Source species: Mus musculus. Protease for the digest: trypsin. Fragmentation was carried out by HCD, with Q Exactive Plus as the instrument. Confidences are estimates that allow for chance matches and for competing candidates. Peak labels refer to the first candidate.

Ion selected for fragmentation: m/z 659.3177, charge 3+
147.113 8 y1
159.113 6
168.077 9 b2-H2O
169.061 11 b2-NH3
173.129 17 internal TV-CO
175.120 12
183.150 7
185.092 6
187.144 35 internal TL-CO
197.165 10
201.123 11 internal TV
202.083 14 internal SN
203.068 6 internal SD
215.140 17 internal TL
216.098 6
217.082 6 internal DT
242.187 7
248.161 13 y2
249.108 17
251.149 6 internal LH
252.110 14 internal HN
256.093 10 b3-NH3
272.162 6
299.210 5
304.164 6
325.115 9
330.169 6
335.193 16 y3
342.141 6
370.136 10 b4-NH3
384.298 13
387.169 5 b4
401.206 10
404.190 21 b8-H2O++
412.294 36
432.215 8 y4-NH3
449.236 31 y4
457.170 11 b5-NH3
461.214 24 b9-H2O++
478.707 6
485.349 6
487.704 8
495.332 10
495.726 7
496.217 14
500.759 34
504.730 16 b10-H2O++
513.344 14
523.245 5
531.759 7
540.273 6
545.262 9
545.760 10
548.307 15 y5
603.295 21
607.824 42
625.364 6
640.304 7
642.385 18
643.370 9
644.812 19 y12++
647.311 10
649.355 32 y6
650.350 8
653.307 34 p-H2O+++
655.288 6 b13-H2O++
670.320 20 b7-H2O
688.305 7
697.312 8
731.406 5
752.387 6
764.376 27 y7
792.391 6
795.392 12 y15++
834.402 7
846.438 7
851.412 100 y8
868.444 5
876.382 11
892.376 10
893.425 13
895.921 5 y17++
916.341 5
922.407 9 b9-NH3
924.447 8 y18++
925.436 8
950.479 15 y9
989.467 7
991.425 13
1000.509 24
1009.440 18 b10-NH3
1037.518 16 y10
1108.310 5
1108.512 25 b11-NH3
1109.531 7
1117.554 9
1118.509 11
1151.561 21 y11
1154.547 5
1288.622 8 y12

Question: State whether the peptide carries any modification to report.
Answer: No.

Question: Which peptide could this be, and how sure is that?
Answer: QGSNSTLHNSVSDTVNSTK
Est. probability: 0.99